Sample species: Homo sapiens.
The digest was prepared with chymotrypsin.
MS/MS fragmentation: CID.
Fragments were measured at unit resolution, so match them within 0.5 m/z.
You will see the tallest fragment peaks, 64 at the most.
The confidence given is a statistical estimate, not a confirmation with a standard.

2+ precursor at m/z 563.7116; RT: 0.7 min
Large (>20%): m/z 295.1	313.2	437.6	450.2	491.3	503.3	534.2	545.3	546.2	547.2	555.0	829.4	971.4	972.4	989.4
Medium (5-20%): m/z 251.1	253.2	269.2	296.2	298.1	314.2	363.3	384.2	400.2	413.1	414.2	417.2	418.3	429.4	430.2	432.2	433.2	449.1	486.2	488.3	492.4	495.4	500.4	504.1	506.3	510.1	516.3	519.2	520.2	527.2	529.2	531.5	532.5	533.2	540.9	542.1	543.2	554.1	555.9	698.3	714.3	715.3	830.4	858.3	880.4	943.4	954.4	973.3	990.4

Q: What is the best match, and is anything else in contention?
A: HC[+57.0215]DNGNC[+57.0215]IH
Assignment confidence: 99%

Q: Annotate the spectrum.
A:
269.2,y2 +IH
714.3,y6
829.4,y7 +D
989.4,y8 +C[+57.0215]
495.4,y8^2
298.1,b2 +HC[+57.0215]
413.1,b3 +D
527.2,b4 +N
698.3,b6 +GN
858.3,b7 +C[+57.0215]
971.4,b8 +I
510.1,b4-NH3
954.4,b8-NH3
943.4,a8
555.0,parent-H2O^2
715.3,y6 iso1
830.4,y7 iso1
972.4,b8 iso1
990.4,y8 iso1

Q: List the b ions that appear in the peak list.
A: b2, b3, b4, b6, b7 and b8.

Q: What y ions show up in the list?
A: y2, y6, y7 and y8.

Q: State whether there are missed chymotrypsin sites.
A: None.

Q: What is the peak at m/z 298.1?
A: The peak at m/z 298.1 is the ion b2, which here means the first 2 residues (HC), charge 1+.